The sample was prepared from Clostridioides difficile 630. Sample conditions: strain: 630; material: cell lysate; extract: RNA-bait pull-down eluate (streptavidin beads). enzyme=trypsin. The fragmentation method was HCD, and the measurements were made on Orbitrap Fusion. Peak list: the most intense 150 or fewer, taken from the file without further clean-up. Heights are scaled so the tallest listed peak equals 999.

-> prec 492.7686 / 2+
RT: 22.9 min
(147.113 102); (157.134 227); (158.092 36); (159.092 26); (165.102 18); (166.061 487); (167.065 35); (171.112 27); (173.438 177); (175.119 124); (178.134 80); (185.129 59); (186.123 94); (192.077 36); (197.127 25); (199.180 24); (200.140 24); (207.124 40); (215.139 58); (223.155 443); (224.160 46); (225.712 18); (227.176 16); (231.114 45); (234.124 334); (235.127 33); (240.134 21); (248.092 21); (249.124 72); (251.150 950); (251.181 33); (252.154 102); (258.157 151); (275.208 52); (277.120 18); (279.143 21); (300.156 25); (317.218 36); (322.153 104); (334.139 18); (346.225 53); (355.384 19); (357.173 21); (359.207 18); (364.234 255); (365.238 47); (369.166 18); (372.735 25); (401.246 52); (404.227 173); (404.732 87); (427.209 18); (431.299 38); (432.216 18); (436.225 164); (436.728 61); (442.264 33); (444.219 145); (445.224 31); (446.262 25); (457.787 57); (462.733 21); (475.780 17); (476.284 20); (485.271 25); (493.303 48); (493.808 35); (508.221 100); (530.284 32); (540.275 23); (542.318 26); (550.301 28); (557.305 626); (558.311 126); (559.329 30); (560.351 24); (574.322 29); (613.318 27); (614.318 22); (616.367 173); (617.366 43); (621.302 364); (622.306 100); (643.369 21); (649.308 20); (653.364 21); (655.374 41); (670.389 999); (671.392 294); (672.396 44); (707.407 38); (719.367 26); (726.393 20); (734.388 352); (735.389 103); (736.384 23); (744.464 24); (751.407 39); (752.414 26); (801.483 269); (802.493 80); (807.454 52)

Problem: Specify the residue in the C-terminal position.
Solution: That is arginine (R).

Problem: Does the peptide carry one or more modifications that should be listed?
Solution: Yes. To be listed: oxidation on M7.

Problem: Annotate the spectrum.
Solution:
175.119 y1 +R
322.153 y2 +M[Oxidation]
508.221 y4 +GE
621.302 y5 +L
734.388 y6 +I
436.225 y7^2 +H
251.150 b2 +IH
364.234 b3 +I
158.092 y1-NH3
258.157 y2-CH4SO
444.219 y4-CH4SO
557.305 y5-CH4SO
670.389 y6-CH4SO
404.227 y7-CH4SO^2
346.225 b3-H2O
223.155 a2
300.156 int(LGE)
224.160 a2 13C
252.154 b2 13C
365.238 b3 13C
404.732 y7-CH4SO^2 13C
436.728 y7^2 13C
445.224 y4-CH4SO 13C
558.311 y5-CH4SO 13C
622.306 y5 13C
671.392 y6-CH4SO 13C
672.396 y6-CH4SO 13C2
735.389 y6 13C

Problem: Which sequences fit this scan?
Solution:
- IHILGEM[Oxidation]R (very high)

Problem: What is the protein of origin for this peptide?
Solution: Polyribonucleotide nucleotidyltransferase (pnp, Q18BI4), residues 533 to 540.

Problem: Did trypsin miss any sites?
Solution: Missed sites: 0.

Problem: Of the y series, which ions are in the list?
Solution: y1, y2, y4, y5, y6 and y7.

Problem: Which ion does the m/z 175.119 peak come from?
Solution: The identity of the m/z 175.119 peak is y1: the last residue (R), charge 1+.